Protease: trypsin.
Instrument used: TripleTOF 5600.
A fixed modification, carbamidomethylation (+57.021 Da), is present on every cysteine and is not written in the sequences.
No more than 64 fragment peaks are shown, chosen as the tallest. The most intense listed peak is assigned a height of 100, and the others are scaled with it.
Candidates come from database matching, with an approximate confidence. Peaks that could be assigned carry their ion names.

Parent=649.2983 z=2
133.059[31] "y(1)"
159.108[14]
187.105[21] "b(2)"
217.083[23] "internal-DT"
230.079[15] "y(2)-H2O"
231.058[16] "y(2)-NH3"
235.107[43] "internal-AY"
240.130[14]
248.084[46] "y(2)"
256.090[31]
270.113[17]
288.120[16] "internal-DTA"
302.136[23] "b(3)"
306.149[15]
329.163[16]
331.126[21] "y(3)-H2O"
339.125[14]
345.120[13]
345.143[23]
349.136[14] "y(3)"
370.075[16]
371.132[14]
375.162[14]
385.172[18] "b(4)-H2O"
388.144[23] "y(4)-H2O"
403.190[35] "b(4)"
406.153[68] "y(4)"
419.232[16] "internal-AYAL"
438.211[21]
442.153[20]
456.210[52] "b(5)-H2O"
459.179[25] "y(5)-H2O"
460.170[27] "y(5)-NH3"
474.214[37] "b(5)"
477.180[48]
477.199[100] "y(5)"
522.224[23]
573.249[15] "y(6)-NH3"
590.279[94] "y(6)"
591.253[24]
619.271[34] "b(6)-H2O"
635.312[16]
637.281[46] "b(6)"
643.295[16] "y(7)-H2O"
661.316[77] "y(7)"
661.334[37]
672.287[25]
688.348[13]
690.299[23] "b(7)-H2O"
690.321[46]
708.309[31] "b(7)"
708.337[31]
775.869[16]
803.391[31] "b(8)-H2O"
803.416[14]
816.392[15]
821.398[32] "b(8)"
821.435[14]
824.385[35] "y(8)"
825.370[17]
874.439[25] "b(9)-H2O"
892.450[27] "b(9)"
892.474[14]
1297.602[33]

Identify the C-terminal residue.
Residue: asparagine (N).

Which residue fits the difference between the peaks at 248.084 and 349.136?
The spacing comes out at 101.052. That corresponds to threonine (T), residue mass 101.048.

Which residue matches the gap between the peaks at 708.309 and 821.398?
The distance between the peaks is 113.089, which fits the residue mass of leucine or isoleucine (L/I), 113.084.

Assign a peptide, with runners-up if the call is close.
SVDTAYALAGTDN
Confidence: secure, 99%

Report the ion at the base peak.
The ion at m/z 477.199 is y(5), corresponding to the last 5 residues (AGTDN), charge 1+.

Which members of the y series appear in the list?
y1, y2, y3, y4, y5, y6, y7 and y8.

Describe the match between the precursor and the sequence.
Calculation gives m/z 649.2990, hence an error of -1.0 ppm.

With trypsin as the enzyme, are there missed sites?
Missed cleavages: none.